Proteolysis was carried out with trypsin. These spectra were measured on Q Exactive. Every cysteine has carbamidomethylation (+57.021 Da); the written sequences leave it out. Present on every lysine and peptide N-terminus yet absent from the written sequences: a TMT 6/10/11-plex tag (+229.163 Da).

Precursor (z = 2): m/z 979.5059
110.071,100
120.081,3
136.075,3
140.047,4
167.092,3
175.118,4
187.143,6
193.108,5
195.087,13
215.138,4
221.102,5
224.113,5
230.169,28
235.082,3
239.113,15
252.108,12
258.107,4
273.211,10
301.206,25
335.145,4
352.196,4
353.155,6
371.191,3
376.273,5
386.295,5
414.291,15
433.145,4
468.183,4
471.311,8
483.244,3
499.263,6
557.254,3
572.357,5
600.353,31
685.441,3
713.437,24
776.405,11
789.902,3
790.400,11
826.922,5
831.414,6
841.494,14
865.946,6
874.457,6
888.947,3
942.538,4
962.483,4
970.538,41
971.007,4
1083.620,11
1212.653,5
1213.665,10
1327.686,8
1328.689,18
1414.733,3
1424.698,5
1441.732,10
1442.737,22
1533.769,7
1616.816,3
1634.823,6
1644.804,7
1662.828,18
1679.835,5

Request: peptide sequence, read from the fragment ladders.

The 2+ precursor at m/z 979.5059 corresponds to a neutral mass of 1956.997 Da.

b series, read from the N-terminus, starting from a proton (1.007):
b1 301.206: +300.199 = A with the terminal +229.16
b2 414.291: +113.085 = L/I
b3 471.311: +57.020 = G
b4 600.353: +129.042 = E
b5 713.437: +113.084 = L/I
b6 841.494: +128.057 = Q
b7 970.538: +129.044 = E
b8 1083.620: +113.082 = L/I
b9 1212.653: +129.033 = E
b10 1327.686: +115.033 = D
b11 1441.732: +114.046 = N
b13 1679.835: +238.103 = a mass that would fit H + T
Taking water and the last b ion from MH+ leaves 260.16 = a mass that would fit F + L/I

From these steps alone: ALGELQELEDN[238.103][260.16]. Any L could be I.

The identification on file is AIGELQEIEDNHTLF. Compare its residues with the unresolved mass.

238.103 = HT (calculated 238.107)
260.16 = LF (calculated 260.152)
The peptide's calculated mass is 1957.000 Da.

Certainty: confident, 99%
Identified fragments:
  110.071 immonium H
  120.081 immonium F
  187.143 int(TL-CO)
  215.138 int(TL)
  221.102 int(HT-H2O)
  224.113 int(NH-CO)
  230.169 whole tag
  239.113 int(HT)
  252.108 int(NH)
  258.107 int(QE)
  273.211 a1
  301.206 b1
  335.145 int(NHT-H2O)
  352.196 int(HTL)
  353.155 int(NHT)
  371.191 int(ELQ)
  386.295 a2
  414.291 b2
  468.183 int(DNHT)
  471.311 b3
  499.263 y4-H2O
  572.357 a4
  600.353 b4
  685.441 a5
  713.437 b5
  789.902 b12(2+)
  831.414 b13-H2O(2+)
  841.494 b6
  942.538 a7
  970.538 b7
  1083.620 b8
  1212.653 b9
  1327.686 b10
  1424.698 b11-NH3
  1441.732 b11
  1679.835 b13